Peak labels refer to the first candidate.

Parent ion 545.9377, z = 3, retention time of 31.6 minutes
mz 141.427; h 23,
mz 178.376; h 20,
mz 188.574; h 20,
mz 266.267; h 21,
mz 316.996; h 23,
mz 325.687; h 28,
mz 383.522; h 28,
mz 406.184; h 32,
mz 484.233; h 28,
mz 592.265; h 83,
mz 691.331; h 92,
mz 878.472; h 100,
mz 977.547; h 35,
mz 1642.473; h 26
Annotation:
ion	m/z
y3	406.184
y4	592.265
y5	691.331
b5	484.233
Sequences that fit:
1. TGEPVYNAIVWQCR	90%
Molecular formula: C73H110N20O21S
Calculated mass: 1634.7875 Da
Mass error: +2.3 ppm
Intensity explained: 42%
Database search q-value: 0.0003
Residues whose order the peaks leave open: T1-V5, Y6-I9, Q12-R14

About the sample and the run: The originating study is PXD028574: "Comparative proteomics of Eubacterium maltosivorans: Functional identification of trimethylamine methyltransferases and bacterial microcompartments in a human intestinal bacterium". Derived from Eubacterium maltosivorans. Recorded for this sample: material: cells; medium: basal medium with 2.5 g/L peptone and 2.5 g/L yeast extract; treatment: carnitine; dose: 20 mM; time: late exponential phase. Protein digestion was performed with trypsin. The instrument was Orbitrap Exploris 480, and the fragmentation method was HCD.